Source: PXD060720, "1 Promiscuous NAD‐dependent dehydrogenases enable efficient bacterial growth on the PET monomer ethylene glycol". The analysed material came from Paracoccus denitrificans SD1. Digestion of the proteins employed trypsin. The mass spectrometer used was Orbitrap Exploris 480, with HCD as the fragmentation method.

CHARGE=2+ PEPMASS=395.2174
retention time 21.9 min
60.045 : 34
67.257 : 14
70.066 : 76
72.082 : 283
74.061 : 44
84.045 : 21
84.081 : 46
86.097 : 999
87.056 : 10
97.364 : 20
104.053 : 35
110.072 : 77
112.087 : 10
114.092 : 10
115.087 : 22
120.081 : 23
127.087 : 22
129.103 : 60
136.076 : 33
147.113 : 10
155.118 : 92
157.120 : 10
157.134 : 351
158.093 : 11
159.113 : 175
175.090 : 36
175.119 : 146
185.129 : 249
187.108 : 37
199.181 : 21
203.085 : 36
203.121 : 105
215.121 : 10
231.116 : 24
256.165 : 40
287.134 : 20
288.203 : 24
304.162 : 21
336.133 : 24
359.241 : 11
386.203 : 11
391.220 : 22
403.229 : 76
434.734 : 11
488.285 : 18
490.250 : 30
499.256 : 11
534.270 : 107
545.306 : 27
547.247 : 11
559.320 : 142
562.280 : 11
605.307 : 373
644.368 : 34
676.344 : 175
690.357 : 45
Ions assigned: {"y1": 175.12, "y2": 304.16, "y3": 403.23, "y4": 534.27, "y5": 605.31, "y6": 676.34, "b2": 185.13, "b3": 256.17, "y1-17": 158.09, "y2-17": 287.13, "y3-17": 386.20, "a2": 157.13, "internal AM-28": 175.09, "internal AM": 203.09, "internal MV-28": 203.12, "internal MV": 231.12, "immonium V": 72.08, "immonium E-18": 84.05, "immonium L/I": 86.10, "immonium M": 104.05, "immonium R-17": 112.09}
Proposed sequence: LAAMVER [confident, 99%]
Mods: none
Monoisotopic mass: 788.4215 Da
Precursor mass error: -1.5 ppm
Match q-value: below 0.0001
Protein's organism: Paracoccus denitrificans
Observed mass: 788.420 Da
Residues the ladder does not order: none